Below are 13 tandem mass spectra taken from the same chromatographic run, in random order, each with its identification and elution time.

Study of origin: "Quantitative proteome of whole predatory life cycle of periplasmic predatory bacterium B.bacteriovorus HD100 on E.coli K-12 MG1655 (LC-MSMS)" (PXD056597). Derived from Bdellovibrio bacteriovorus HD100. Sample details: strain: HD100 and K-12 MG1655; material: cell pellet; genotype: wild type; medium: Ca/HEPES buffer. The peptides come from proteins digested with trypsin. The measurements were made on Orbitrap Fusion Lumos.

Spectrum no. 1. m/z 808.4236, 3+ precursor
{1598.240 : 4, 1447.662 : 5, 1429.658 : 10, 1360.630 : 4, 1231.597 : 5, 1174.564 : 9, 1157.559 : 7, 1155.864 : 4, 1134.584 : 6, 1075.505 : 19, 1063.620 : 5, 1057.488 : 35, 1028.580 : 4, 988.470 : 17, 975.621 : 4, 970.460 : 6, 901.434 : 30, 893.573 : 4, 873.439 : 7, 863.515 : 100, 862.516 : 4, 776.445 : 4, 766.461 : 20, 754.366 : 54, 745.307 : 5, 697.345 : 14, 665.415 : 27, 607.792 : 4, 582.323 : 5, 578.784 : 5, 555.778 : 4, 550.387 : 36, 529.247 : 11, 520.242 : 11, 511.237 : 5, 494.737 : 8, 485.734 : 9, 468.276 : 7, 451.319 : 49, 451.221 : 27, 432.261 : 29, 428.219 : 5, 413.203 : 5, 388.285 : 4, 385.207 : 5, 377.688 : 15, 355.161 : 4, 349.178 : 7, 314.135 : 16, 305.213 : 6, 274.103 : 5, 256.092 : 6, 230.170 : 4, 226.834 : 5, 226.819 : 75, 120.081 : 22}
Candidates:
- [TMTpro]-YNDGFSSVGESLPTDVK[TMTpro] [0.99]
Fragment assignments: y5 = 863.515, b4 = 754.366, y1 = 451.319, y2 = 550.387, b7-18 = 1057.488, b5 = 901.434, y5^2+ = 432.261, y3 = 665.415, imm. F = 120.081, y4 = 766.461, b7 = 1075.505, b6 = 988.470, internal PTD = 314.135, b3 = 697.345, b11-18 = 1429.658, b8 = 1174.564, a5 = 873.439, b1 = 468.276, internal GES-18 = 256.092, b6-18 = 970.460, intact tag = 305.213, b2 = 582.323, internal GES = 274.103, b11 = 1447.662, internal PTDV = 413.203, y7 = 1063.620, b9 = 1231.597, b10 = 1360.630
Retention time: 72.9 min

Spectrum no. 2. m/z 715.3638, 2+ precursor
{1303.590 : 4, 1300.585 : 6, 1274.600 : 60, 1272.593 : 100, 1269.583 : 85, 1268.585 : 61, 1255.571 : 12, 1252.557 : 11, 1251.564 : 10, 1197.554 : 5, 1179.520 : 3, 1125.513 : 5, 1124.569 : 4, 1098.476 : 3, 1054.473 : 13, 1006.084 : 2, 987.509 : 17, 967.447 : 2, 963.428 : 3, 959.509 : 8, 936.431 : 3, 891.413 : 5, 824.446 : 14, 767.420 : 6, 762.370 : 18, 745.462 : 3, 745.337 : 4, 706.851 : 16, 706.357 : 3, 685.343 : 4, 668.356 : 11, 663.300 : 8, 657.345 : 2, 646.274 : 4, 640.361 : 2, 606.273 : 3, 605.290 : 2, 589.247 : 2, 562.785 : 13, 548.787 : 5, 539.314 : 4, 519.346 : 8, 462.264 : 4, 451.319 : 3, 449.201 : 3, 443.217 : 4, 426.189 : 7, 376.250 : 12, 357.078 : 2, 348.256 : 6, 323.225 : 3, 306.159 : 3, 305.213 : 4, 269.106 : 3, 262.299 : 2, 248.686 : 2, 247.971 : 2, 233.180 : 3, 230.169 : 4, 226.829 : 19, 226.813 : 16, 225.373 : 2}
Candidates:
- [TMTpro]-AYEVGYHMR [0.99]
Fragment assignments: y6 = 762.370, b6 = 987.509, precursor-17^2+ = 706.851, b5 = 824.446, y8 = 1054.473, b7^2+ = 562.785, b1 = 376.250, b3 = 668.356, a6 = 959.509, y5 = 663.300, y3-17 = 426.189, a1 = 348.256, b4 = 767.420, y7 = 891.413, b2 = 539.314, intact tag = 305.213, y3 = 443.217, y5-17 = 646.274, b7 = 1124.569, y6-17 = 745.337, y2 = 306.159, precursor-18^2+ = 706.357, internal YEVG = 449.201, a3 = 640.361, y4-17 = 589.247
Retention time: 46.4 min

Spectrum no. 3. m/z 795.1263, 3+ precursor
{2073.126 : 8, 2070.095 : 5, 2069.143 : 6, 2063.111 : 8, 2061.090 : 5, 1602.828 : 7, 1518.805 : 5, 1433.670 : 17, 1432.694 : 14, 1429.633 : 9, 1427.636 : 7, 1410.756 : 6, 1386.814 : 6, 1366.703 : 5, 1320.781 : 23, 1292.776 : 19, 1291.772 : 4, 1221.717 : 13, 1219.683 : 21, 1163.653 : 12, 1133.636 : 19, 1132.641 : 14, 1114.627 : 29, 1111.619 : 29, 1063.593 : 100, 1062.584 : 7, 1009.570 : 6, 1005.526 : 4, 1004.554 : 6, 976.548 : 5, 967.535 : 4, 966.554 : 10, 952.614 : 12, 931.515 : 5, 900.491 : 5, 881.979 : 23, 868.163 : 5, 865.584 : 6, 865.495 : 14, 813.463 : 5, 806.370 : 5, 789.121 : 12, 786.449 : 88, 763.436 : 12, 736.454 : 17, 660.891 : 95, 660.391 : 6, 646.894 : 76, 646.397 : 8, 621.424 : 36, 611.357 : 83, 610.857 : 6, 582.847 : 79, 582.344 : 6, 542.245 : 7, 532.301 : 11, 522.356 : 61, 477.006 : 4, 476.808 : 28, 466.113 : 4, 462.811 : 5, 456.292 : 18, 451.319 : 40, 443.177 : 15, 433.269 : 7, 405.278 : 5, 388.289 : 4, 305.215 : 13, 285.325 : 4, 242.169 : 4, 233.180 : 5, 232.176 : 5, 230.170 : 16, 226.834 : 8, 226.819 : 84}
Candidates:
- [TMTpro]-QK[TMTpro]SPDGVPTEDVAK[TMTpro] [0.99]
Fragment assignments: y7 = 1063.593, b7^2+ = 660.891, b6^2+ = 611.357, b5^2+ = 582.847, y2 = 522.356, y1 = 451.319, y3 = 621.424, b3^2+ = 476.808, b7 = 1320.781, b11^2+ = 881.979, y9 = 1219.683, a7 = 1292.776, y4 = 736.454, internal PTED = 443.177, y5 = 865.495, intact tag = 305.215, b6 = 1221.717, b3 = 952.614, precursor-18^3+ = 789.121, y7^2+ = 532.301, y6 = 966.554, internal PTEDV = 542.245, b1 = 433.269, b2 = 865.584, y12 = 1518.805, b12^2+ = 931.515, a1 = 405.278, y13-17^2+ = 967.535
Retention time: 50.7 min

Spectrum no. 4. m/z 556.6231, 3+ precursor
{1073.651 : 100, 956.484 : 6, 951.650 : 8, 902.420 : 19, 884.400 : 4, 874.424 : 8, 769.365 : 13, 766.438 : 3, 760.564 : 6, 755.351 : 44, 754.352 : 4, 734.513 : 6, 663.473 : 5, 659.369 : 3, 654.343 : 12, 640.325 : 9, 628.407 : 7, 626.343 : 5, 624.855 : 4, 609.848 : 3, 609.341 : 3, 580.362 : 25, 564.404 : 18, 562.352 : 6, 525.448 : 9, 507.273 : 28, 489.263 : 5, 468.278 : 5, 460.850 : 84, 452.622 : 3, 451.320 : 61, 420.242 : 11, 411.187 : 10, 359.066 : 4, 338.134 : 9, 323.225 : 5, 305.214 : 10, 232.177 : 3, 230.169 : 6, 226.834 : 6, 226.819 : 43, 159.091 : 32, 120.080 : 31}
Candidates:
- [TMTpro]-YGDDFWEK[TMTpro] [0.99]
Fragment assignments: y1 = 451.320, b4 = 755.351, imm. W = 159.091, imm. F = 120.080, y2 = 580.362, b5 = 902.420, intact tag = 305.214, b3 = 640.325, a5 = 874.424, y2-18 = 562.352, b1 = 468.278, y3 = 766.438
Retention time: 72.2 min

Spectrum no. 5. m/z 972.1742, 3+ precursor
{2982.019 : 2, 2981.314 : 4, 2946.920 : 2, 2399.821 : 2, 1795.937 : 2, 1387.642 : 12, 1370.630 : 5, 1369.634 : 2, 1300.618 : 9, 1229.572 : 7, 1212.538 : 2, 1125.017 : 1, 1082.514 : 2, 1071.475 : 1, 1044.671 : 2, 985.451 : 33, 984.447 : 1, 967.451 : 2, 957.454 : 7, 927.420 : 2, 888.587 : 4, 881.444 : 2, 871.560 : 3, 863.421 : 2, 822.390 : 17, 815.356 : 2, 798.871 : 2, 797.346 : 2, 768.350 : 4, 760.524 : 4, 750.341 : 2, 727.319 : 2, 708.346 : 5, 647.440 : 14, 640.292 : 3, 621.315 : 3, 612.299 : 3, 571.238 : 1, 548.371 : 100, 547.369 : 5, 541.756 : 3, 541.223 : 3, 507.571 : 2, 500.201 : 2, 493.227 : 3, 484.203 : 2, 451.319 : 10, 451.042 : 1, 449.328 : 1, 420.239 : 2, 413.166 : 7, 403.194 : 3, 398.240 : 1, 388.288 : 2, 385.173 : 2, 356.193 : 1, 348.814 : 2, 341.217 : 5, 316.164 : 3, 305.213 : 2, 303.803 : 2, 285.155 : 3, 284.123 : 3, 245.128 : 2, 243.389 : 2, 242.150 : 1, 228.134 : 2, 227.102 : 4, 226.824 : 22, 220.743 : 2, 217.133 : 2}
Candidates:
- [TMTpro]-DSNSNYPFASPEGEAGVQLVPK[TMTpro] [0.99]
Fragment assignments: y2 = 548.371, b6 = 985.451, b5 = 822.390, y3 = 647.440, b10 = 1387.642, y1 = 451.319, b9 = 1300.618, internal PEGE = 413.166, a6 = 957.454, b8 = 1229.572, internal VQL = 341.217, b4 = 708.346, y5 = 888.587, y4 = 760.524, internal PE = 227.102, internal PFA = 316.164, y5-17 = 871.560, internal PFAS = 403.194, b3 = 621.315, internal PEG = 284.123, internal PEGEAG = 541.223, internal GVQ = 285.155, b10-18 = 1369.634, internal PEGEA = 484.203, internal VQ = 228.134, internal PF-28 = 217.133, intact tag = 305.213, b1 = 420.239, b8-17 = 1212.538, internal PF = 245.128, b7 = 1082.514, y7 = 1044.671, internal ASPE = 385.173, internal QL = 242.150, internal GVQL = 398.240, internal AGVQ = 356.193
Retention time: 76.7 min

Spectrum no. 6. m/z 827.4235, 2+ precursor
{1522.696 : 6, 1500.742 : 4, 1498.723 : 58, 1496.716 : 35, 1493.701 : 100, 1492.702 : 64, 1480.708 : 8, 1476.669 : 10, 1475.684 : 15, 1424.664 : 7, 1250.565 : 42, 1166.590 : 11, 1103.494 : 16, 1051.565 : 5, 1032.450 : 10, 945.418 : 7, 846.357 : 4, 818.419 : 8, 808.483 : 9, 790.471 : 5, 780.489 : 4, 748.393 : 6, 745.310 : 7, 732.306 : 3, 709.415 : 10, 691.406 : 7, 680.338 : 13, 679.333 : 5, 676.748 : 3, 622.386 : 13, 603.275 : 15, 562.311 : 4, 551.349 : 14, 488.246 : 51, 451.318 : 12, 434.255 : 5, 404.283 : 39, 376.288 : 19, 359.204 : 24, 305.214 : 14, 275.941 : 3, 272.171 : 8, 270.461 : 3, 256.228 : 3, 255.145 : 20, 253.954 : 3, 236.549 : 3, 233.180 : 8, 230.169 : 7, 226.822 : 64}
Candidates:
- [TMTpro]-VFASVNEDESPR [0.99]
Fragment assignments: y4 = 488.246, y11 = 1250.565, b1 = 404.283, y3 = 359.204, y2-17 = 255.145, a1 = 376.288, y10 = 1103.494, y5 = 603.275, intact tag = 305.214, b2 = 551.349, b3 = 622.386, b8 = 1166.590, b4 = 709.415, y9 = 1032.450, b5 = 808.483, precursor-18^2+ = 818.419, y2 = 272.171, b4-18 = 691.406, y8 = 945.418, b5-18 = 790.471, b7 = 1051.565, a5 = 780.489, y7 = 846.357, y6 = 732.306
Retention time: 57.0 min

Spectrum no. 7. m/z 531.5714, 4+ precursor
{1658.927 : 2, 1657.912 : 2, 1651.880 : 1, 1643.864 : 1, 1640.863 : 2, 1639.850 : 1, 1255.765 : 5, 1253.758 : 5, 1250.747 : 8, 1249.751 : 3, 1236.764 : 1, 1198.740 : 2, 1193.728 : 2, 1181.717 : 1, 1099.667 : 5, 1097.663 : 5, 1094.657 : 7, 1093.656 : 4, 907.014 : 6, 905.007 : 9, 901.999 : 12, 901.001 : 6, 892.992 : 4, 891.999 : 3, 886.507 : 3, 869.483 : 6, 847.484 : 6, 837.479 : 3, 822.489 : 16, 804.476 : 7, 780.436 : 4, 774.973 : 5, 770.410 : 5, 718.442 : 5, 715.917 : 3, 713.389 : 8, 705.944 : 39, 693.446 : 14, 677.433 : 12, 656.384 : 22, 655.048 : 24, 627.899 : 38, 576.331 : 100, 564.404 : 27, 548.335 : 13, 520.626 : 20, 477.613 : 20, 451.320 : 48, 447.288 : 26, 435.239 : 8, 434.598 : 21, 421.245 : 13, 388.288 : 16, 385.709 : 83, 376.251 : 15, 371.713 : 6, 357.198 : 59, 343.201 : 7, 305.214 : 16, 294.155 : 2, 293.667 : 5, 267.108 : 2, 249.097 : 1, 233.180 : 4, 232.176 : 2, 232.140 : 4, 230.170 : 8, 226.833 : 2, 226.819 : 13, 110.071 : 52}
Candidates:
- [TMTpro]-AAEHGVK[TMTpro]EEIK[TMTpro] [0.99]
Fragment assignments: b3 = 576.331, b5^2+ = 385.709, b4^2+ = 357.198, imm. H = 110.071, y1 = 451.320, y7^2+ = 705.944, y5^2+ = 627.899, y2 = 564.404, b2 = 447.288, b7^3+ = 434.598, b8^3+ = 477.613, b9^3+ = 520.626, y4 = 822.489, intact tag = 305.214, b1 = 376.251, y3 = 693.446, a3 = 548.335, y6^2+ = 677.433, b6^2+ = 435.239, b4 = 713.389, y4-18 = 804.476, b6 = 869.483, b5 = 770.410, internal GVK[TMTpro]E = 718.442, b9^2+ = 780.436, b8^2+ = 715.917, internal EH = 267.108, internal HGV = 294.155, internal EH-18 = 249.097
Retention time: 45.9 min

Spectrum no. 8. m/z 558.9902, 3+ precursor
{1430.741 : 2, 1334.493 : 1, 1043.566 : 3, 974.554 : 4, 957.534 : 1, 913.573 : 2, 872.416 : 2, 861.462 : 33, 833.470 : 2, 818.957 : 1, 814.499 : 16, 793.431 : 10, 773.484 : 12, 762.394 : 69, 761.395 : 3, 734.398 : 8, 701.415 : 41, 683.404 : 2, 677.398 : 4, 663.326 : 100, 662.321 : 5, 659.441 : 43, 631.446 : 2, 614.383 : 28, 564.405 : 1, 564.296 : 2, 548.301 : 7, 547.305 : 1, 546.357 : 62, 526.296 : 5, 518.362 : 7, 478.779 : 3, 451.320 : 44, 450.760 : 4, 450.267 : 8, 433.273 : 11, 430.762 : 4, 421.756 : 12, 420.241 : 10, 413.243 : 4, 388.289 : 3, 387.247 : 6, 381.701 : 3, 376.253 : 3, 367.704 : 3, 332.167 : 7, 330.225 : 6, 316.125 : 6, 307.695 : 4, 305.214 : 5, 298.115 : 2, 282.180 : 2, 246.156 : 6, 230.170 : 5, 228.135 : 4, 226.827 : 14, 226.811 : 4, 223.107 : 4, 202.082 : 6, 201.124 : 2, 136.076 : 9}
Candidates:
- [TMTpro]-DQDVVLSYK[TMTpro] [0.99]
Fragment assignments: b3 = 663.326, b4 = 762.394, y1 = 451.320, y3 = 701.415, b5 = 861.462, y2 = 614.383, y4 = 814.499, b1 = 420.241, imm. Y = 136.076, a4 = 734.398, b2 = 548.301, intact tag = 305.214, b6 = 974.554, y2^2+ = 307.695, b7-18 = 1043.566, y5 = 913.573, y3-18 = 683.404, a5 = 833.470, internal LS = 201.124
Retention time: 63.1 min

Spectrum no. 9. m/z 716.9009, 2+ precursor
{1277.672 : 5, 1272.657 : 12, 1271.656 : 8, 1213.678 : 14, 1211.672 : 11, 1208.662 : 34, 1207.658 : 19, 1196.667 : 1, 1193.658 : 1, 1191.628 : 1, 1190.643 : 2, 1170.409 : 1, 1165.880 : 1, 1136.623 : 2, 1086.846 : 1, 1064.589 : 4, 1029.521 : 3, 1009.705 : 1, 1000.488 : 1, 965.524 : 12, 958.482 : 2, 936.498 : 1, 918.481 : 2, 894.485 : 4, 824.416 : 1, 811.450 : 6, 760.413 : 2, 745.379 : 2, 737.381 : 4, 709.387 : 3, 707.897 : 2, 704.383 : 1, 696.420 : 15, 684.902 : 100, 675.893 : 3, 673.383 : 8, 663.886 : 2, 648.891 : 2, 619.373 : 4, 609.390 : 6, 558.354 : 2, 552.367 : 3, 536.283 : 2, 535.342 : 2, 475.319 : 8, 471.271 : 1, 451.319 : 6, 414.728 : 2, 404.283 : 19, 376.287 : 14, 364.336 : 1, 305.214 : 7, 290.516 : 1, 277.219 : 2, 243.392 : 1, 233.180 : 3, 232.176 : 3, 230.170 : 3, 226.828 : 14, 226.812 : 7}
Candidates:
- [TMTpro]-VAM[Oxidation]DSGTK[TMTpro] [0.99]
Fragment assignments: precursor-64^2+ = 684.902, b1 = 404.283, y4 = 696.420, a1 = 376.287, y7-64 = 965.524, b4-64 = 673.383, b2 = 475.319, intact tag = 305.214, y1 = 451.319, y5 = 811.450, y3 = 609.390, y6-64 = 894.485, b4 = 737.381, y2 = 552.367, a4 = 709.387, y7 = 1029.521, b5-64 = 760.413, b3-64 = 558.354, y2-17 = 535.342, precursor-18^2+ = 707.897, b7-64 = 918.481, y6 = 958.482, b5 = 824.416
Retention time: 37.5 min

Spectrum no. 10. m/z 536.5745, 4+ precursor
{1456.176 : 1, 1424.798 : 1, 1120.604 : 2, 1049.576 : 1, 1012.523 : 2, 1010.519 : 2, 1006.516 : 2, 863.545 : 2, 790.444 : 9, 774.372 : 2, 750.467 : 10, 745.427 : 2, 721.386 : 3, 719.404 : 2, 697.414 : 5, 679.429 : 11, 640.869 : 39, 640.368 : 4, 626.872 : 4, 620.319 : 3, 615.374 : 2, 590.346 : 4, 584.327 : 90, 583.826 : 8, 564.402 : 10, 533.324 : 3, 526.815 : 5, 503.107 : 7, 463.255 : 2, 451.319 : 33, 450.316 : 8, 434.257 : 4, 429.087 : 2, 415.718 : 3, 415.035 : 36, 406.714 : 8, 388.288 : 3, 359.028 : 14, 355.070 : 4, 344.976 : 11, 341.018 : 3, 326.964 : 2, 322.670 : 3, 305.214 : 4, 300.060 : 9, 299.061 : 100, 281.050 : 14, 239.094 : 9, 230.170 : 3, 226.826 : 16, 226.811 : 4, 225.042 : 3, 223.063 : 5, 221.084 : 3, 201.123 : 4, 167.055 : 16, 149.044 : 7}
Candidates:
- [TMTpro]-EADK[TMTpro]DIIADLK[TMTpro] [0.99]
Fragment assignments: b5^2+ = 584.327, b6^2+ = 640.869, y1 = 451.319, y3 = 679.429, y4 = 750.467, y2 = 564.402, b9^2+ = 790.444, b4^2+ = 526.815, b7^2+ = 697.414, b1 = 434.257, intact tag = 305.214, b3 = 620.319, y5 = 863.545
Retention time: 73.2 min

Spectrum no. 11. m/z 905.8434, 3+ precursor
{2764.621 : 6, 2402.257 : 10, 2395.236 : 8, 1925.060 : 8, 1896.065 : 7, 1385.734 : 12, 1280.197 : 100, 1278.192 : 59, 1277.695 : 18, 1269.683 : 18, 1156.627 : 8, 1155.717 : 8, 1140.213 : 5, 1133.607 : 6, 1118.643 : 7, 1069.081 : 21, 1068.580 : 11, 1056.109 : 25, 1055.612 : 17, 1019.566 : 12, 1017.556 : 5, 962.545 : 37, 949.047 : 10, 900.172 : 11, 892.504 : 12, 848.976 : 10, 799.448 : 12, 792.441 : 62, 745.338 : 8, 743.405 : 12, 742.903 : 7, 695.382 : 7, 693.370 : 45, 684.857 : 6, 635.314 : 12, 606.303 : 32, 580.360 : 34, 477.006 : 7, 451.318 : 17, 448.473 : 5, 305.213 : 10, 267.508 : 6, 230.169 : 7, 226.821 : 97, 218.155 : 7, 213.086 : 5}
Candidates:
- [TMTpro]-GEDGQILRPDVIVNLPDEK[TMTpro] [0.99]
Fragment assignments: y4 = 792.441, b10^2+ = 693.370, b15^2+ = 962.545, y2 = 580.360, b3 = 606.303, y16^2+ isotope = 1056.109, b17^2+ isotope = 1069.081, y16^2+ = 1055.612, y1 = 451.318, y6 = 1019.566, b10 = 1385.734, b12^2+ = 799.448, b11^2+ isotope = 743.405, b17^2+ = 1068.580, precursor-17^3+ = 900.172, b13^2+ = 848.976, intact tag = 305.213, b8-17 = 1156.627, b11^2+ = 742.903, y3 = 695.382, y7 = 1118.643, b10-17^2+ = 684.857, b7 = 1017.556, internal PD = 213.086
Retention time: 78.0 min

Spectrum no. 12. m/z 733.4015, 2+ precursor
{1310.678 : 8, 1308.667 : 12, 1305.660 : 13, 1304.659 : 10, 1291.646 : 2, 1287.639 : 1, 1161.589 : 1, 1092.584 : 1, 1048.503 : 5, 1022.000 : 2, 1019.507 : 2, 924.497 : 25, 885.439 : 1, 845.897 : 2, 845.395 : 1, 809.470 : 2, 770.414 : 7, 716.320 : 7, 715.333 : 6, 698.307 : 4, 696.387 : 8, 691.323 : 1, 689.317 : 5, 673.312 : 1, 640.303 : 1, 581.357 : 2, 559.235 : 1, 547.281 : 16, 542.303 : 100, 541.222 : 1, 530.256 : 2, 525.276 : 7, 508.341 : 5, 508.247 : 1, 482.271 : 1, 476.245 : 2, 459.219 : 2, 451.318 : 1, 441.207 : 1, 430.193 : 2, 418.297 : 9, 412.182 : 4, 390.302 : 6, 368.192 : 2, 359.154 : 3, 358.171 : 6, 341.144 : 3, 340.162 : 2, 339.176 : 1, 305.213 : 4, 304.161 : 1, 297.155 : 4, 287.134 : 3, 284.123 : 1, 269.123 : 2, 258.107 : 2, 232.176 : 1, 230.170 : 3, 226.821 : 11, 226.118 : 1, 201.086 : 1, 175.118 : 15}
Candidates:
- [TMTpro]-IYDLDPAQAR [0.99]
Fragment assignments: y5 = 542.303, b5 = 924.497, y1 = 175.118, b1 = 418.297, b3 = 696.387, y7 = 770.414, y5-17 = 525.276, a1 = 390.302, y9 = 1048.503, internal DPAQ = 412.182, internal PAQ = 297.155, intact tag = 305.213, b2 = 581.357, b4 = 809.470, internal PAQA = 368.192, y6-17 = 640.303, b7 = 1092.584, y8 = 885.439, internal DPA = 284.123
Retention time: 64.6 min

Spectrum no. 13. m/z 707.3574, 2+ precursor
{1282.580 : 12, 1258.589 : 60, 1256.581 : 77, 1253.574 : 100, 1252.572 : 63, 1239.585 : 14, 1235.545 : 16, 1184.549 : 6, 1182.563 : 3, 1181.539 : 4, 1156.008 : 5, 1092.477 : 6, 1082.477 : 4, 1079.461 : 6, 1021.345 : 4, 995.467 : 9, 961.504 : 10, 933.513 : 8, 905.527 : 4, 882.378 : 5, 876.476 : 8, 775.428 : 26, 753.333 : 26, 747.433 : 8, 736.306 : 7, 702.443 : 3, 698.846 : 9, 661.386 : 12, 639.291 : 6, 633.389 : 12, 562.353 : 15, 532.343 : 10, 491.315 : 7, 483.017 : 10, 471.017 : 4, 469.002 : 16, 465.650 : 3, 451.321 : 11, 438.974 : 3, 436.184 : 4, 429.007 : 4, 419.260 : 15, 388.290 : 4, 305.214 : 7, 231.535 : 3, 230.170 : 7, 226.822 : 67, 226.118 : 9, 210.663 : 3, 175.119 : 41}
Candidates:
- [TMTpro]-NLENWYDR [0.99]
Fragment assignments: y1 = 175.119, y5 = 753.333, b4 = 775.428, b1 = 419.260, b7 = 1239.585, a3 = 633.389, b3 = 661.386, b2 = 532.343, b5 = 961.504, precursor-17^2+ = 698.846, y7 = 995.467, a4 = 747.433, a5 = 933.513, intact tag = 305.214, y5-17 = 736.306, y4 = 639.291, y6 = 882.378, y3-17 = 436.184
Retention time: 61.4 min